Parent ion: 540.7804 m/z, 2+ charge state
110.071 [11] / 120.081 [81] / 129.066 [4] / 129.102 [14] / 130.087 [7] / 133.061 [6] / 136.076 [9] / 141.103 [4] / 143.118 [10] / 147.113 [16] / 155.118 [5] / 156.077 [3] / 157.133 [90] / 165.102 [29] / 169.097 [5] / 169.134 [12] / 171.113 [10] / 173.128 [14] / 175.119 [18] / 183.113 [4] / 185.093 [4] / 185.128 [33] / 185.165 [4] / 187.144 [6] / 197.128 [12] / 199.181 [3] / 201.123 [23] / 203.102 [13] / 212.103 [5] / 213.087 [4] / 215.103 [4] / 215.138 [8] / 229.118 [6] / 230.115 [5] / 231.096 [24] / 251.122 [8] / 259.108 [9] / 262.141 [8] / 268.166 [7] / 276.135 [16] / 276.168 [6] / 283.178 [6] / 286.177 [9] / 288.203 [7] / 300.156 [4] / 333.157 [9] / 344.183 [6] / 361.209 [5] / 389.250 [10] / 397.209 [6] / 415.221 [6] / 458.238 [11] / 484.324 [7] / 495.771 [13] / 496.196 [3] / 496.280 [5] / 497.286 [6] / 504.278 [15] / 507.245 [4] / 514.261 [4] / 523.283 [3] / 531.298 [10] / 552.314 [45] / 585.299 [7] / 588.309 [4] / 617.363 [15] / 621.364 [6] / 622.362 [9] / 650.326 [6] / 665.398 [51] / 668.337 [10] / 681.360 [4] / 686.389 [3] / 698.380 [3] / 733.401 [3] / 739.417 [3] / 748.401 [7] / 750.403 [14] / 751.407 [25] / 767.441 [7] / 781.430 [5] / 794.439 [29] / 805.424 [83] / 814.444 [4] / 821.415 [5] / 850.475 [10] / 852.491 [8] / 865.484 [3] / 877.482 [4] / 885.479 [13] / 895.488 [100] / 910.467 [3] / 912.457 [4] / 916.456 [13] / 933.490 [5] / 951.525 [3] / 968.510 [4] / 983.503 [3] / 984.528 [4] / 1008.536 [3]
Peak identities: 175.119 -> y1, 288.203 -> y2, 504.278 -> y4, 617.363 -> y5, 748.401 -> y6, 805.424 -> y7, 933.490 -> y8, 276.135 -> b2, 333.157 -> b3, 916.456 -> y8-NH3, 458.238 -> y8-H2O^2, 259.108 -> b2-NH3, 120.081 -> imm(F)
Top hit: FQGMISELR, confident
Explained intensity: 23%
Backbone bonds with an ion: 7 of 8
From protein: Collagen alpha-1(XVIII) chain (Col18a1, A0A8I6GLR1)
Position in protein: 673-681
Organism: Rattus norvegicus
Order not fixed by the main ion series: S6-E7

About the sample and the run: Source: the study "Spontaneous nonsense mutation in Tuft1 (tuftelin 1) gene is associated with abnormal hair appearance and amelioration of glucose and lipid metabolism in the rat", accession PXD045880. The sample was obtained from Rattus norvegicus. Recorded for this sample: strain: BXH6 recombinant inbred; material: liver; genotype: Tuft1 nonsense mutant. Protease: trypsin. MS2 spectra: HCD, acquired on Orbitrap Exploris 480.